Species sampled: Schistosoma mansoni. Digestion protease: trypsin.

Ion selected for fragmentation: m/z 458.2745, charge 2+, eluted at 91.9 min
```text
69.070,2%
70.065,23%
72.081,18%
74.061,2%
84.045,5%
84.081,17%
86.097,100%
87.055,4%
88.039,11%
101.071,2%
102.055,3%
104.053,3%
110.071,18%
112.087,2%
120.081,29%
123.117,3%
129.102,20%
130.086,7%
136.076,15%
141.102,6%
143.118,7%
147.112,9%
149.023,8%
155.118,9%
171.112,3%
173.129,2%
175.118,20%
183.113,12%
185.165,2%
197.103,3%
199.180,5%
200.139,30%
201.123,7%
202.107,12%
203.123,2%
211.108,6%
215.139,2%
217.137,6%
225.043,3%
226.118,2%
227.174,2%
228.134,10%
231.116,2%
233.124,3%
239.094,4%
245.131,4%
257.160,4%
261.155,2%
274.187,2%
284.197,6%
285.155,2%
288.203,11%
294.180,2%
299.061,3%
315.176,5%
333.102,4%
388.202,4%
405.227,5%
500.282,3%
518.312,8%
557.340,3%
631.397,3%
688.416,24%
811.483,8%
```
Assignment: NLGLIMVR
Assignment confidence: high
Mods: none | Formula: C40H74N12O10S | Theoretical neutral mass: 914.5372 Da | Error: -3.0 ppm | Explained intensity: 50% | Bond coverage: 6 of 7 | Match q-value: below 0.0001 | Measured neutral mass: 914.534 Da | Order taken from the database: N1-L2
Peaks accounted for:
```text
69.070,2% ?
70.065,23% ?
72.081,18% imm(V)
74.061,2% ?
84.045,5% ?
84.081,17% ?
86.097,100% imm(L/I)
87.055,4% a1
88.039,11% ?
101.071,2% ?
102.055,3% ?
104.053,3% imm(M)
110.071,18% ?
112.087,2% imm(R-17)
120.081,29% ?
123.117,3% ?
129.102,20% ?
130.086,7% ?
136.076,15% ?
141.102,6% ?
143.118,7% int LG-28
147.112,9% ?
149.023,8% ?
155.118,9% ?
171.112,3% int LG
173.129,2% ?
175.118,20% y1
183.113,12% ?
185.165,2% ?
197.103,3% ?
199.180,5% int LI-28
200.139,30% a2
201.123,7% ?
202.107,12% ?
203.123,2% int MV-28
211.108,6% b2-17
215.139,2% ?
217.137,6% int IM-28
225.043,3% ?
226.118,2% ?
227.174,2% int LI
228.134,10% b2
231.116,2% int MV
233.124,3% ?
239.094,4% ?
245.131,4% int IM
257.160,4% a3
261.155,2% ?
274.187,2% y2
284.197,6% int LGL
285.155,2% b3
288.203,11% ?
294.180,2% ?
299.061,3% ?
315.176,5% ?
333.102,4% ?
388.202,4% y3-17
405.227,5% y3
500.282,3% ?
518.312,8% y4
557.340,3% ?
631.397,3% y5
688.416,24% y6
811.483,8% ?
```